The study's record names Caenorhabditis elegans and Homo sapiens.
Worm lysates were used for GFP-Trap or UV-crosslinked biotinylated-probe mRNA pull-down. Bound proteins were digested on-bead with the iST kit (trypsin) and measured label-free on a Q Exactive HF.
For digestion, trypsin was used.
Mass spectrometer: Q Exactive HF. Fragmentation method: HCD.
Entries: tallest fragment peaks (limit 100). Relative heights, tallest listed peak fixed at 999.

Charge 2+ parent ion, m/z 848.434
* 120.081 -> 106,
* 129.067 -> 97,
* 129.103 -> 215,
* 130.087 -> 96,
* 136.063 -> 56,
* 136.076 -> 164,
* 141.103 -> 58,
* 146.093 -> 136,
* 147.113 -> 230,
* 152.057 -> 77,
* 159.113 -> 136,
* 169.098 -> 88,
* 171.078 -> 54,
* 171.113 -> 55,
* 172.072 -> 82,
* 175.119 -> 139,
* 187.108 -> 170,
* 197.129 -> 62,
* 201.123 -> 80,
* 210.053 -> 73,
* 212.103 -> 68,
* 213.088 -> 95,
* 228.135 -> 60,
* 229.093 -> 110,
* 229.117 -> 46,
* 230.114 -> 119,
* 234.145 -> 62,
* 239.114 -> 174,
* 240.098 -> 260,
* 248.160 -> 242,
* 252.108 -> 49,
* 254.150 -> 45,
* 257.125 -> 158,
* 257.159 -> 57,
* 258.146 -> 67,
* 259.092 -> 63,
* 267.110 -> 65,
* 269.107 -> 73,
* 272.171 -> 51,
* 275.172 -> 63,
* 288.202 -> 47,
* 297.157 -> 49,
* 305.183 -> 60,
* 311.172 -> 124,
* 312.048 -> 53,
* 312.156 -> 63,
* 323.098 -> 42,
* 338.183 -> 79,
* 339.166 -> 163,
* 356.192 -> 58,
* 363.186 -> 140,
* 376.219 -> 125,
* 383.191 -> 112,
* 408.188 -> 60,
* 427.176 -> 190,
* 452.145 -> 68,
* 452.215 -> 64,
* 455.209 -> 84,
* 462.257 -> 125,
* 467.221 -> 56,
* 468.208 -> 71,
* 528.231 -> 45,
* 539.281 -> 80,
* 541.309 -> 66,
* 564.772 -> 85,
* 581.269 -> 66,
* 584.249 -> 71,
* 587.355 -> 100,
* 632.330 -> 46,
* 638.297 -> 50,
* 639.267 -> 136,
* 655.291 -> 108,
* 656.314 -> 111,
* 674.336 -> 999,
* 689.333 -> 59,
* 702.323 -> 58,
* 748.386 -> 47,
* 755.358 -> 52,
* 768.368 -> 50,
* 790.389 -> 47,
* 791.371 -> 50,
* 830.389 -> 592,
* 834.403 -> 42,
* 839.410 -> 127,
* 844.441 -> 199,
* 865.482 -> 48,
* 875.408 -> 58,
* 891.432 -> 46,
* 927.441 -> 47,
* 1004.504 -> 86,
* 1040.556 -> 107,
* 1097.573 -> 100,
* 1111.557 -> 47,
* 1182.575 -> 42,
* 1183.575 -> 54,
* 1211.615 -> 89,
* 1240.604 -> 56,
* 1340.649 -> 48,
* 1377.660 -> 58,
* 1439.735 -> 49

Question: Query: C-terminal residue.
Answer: Lysine, symbol K.

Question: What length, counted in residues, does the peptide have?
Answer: A total of 16 residues.

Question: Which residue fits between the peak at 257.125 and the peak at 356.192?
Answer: The observed gap, 99.067, agrees with the residue mass of valine (V), 99.068.

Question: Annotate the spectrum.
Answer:
147.11,y1
248.16,y2
363.19,y3
462.26,y4
674.34,y6
844.44,y8
1040.56,y10
1097.57,y11
1211.62,y12
1340.65,y13
1439.74,y14
257.13,b2
356.19,b3
129.10,y1-H2O
130.09,y1-NH3
656.31,y6-H2O
239.11,b2-H2O
240.10,b2-NH3
338.18,b3-H2O
339.17,b3-NH3
467.22,b4-H2O
468.21,b4-NH3
581.27,b5-H2O
638.30,b6-H2O
639.27,b6-NH3
834.40,b8-H2O
891.43,b9-H2O
1004.50,b10-H2O
839.41,precursor-H2O++
171.11,internal GI
172.07,internal NG
197.13,internal PV
201.12,internal VE-CO
213.09,internal PD
228.14,internal QV
229.12,internal VE
254.15,internal GPV
311.17,internal GPVG
312.16,internal PDV
383.19,internal GIPD
528.23,internal PDVDT

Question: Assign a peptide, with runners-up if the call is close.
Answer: QQVENGPVGIPDVDTK
Confidence in the match: 99%
Lower-ranked matches: n/a

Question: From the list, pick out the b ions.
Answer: b2 and b3.

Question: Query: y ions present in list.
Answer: y1, y2, y3, y4, y6, y8, y10, y11, y12, y13 and y14.

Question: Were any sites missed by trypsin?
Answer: No site was missed.

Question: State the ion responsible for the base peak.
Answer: It is y6 at m/z 674.336: the last 6 residues (PDVDTK), charge 1+.